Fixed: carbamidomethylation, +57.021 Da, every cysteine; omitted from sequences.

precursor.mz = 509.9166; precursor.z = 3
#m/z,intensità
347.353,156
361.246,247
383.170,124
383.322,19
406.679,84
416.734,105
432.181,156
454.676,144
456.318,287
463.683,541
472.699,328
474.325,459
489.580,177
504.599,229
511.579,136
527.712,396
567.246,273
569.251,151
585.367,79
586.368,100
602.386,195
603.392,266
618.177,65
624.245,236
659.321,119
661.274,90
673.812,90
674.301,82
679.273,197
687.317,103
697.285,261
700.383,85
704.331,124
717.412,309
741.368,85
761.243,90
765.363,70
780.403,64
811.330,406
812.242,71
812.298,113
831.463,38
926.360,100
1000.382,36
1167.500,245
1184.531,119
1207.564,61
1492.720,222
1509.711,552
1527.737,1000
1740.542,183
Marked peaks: y2 +K[hydroxyisobutyryl]K (361.246); y3 +L (474.325); y4 +Q (602.386); y5 +D (717.412); y6 +N (831.463); b5 (697.285); b6 +N (811.330); b7 +D (926.360); b7++ (463.683); b8++ +Q (527.712); b9 +L (1167.500); y3-H2O (456.318); y4-NH3 (585.367); y5-NH3 (700.383); b5-H2O (679.273); b7-H2O++ (454.676); prec (1527.737)
Best match: KYM[Oxidation]EENDQLK[hydroxyisobutyryl]K
How sure: probable
Competing matches: KYM[Oxidation]EENDQLKK[hydroxyisobutyryl] (unlikely)
The site of the modification is ambiguous.
Modified residues: oxidation on M3 and hydroxyisobutyrylation on K10 | Theoretical neutral mass: 1526.7287 Da | From protein: B-cell receptor-associated protein 31 (Bcap31, Q61335) | Position in protein: 149-159 | Organism: Mus musculus | Observed mass: 1526.728 Da | Stretches of unproven order: K1-E5, K10-K11

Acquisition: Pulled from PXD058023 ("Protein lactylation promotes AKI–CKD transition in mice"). Material from Mus musculus was analysed. Conditions of this sample: material: kidney. The protease here was trypsin. Instrument used: timsTOF Pro. Fragments with a clear isotope pattern were recalculated as singly charged ions.